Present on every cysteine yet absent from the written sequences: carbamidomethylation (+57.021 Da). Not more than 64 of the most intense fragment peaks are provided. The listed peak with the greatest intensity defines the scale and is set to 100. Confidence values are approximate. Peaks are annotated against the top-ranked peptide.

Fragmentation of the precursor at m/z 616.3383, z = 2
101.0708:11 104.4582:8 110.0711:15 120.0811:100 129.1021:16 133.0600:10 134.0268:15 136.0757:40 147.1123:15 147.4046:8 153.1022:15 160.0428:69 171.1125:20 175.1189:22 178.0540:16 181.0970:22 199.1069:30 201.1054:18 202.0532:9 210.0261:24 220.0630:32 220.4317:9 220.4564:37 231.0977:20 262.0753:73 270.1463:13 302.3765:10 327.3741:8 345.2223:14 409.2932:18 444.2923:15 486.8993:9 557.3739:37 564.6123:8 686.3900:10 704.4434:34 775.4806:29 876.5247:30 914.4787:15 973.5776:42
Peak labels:
175.1189  y1 +R
345.2223  y3 +GI
444.2923  y4 +V
557.3739  y5 +L
704.4434  y6 +F
775.4806  y7 +A
876.5247  y8 +T
973.5776  y9 +P
231.0977  a2
270.1463  internal PTA
120.0811  imm. F
Assignment: EEPTAFLVGIR
Est. probability: 99%
Other candidates: none found
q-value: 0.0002
Measured neutral mass: 1230.662 Da
Order not fixed by the main ion series: G9-I10

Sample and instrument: Proteins were digested with trypsin. Which instrument? Orbitrap Fusion. Fragment m/z values are singly charged equivalents where a charge could be assigned, and as recorded otherwise.